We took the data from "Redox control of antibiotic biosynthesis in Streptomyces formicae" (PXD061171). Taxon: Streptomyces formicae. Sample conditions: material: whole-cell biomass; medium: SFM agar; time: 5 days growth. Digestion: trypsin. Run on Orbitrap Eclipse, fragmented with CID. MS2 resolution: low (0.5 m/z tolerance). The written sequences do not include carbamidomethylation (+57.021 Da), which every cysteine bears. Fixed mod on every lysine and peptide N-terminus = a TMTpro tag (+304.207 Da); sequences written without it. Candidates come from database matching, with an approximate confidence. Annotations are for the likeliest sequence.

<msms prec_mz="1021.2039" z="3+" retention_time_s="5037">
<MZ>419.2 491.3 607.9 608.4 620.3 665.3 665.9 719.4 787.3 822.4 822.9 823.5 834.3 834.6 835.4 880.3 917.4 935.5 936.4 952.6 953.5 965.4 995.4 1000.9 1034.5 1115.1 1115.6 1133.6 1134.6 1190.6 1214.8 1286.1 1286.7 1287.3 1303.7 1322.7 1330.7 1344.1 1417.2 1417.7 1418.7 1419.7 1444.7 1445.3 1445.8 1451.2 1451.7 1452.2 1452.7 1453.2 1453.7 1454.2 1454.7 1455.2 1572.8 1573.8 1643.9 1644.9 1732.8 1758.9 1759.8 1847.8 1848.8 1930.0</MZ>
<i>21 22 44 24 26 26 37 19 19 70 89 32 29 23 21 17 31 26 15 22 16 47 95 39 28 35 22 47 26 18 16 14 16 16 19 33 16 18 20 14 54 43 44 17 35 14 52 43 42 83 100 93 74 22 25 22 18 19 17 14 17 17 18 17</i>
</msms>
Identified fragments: 419.2 = y(3); 952.6 = y(5); 1214.8 = y(7); 607.9 = y(7)²⁺; 665.3 = y(8)²⁺; 1444.7 = y(9); 1572.8 = y(11); 787.3 = y(11)²⁺; 1643.9 = y(12); 822.9 = y(12)²⁺; 1758.9 = y(13); 880.3 = y(13)²⁺; 965.4 = y(15)²⁺; 1115.1 = y(18)²⁺; 1286.1 = y(21)²⁺; 1344.1 = y(22)²⁺; 491.3 = b(2); 620.3 = b(3); 719.4 = b(4); 834.3 = b(5); 935.5 = b(6); 1034.5 = b(7); 1133.6 = b(8); 1190.6 = b(9); 1303.7 = b(10); 1418.7 = b(11); 1732.8 = b(15); 1847.8 = b(16); 1322.7 = b(20)²⁺; 917.4 = b(6)-H2O; 1115.6 = b(8)-H2O; 953.5 = y(5) isotope; 1134.6 = b(8) isotope; 1419.7 = b(11) isotope; 1573.8 = y(11) isotope; 1644.9 = y(12) isotope; 1759.8 = y(13) isotope; 1848.8 = b(16) isotope
Call: ADEVDTVVGLDAGADDYVTKPFR 99%
Modified residues: only the fixed ones | Formula: C123[13C]14H215N29[15N]4O45 | Calculated mass: 3060.5901 Da | Error: -0.1 ppm | Cleavages seen: 17 of 22 | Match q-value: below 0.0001